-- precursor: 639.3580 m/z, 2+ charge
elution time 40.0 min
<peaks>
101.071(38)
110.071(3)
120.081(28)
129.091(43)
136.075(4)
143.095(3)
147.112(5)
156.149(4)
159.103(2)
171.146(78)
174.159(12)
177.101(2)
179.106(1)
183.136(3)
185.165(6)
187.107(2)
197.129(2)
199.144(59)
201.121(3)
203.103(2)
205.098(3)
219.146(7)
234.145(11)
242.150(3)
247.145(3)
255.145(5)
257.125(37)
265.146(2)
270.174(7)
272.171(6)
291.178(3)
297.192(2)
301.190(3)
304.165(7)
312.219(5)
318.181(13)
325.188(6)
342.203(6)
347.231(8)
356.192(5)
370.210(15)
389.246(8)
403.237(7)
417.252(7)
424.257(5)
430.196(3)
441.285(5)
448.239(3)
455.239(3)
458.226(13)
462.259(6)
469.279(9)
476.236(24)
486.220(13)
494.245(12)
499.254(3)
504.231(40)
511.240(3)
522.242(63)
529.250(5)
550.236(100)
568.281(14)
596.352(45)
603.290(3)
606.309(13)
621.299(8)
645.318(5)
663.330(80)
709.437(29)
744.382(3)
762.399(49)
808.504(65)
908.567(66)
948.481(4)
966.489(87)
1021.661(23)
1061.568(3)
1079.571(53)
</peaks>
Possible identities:
#1 VVIGFVGGSDLSK | 99%
PTMs: none
Chemical formula: C58H96N14O18
Theoretical neutral mass: 1276.7027 Da
Intensity explained: 39%
Cleavages seen: 10 of 12
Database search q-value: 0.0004
Precursor neutral mass: 1276.701 Da
Fragment ions:
120.081 imm(F)
147.112 y1
171.146 a2
199.144 b2
234.145 y2
304.165 int GFV
318.181 int IGF
347.231 y3
417.252 int VIGF
455.239 y9++
462.259 y4
606.309 y6
645.318 y7-H2O
663.330 y7
744.382 y8-H2O
762.399 y8
948.481 y10-H2O
966.489 y10
1061.568 y11-H2O
1079.571 y11
Likely co-fragmented peptide: GAQIVVIPAGVPR/2 at m/z 638.89, with b3 257.125, y2 272.171, b4 370.210, b5 469.279, y6 596.352, y7 709.437, y8 808.504

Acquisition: Cleavage enzyme: trypsin.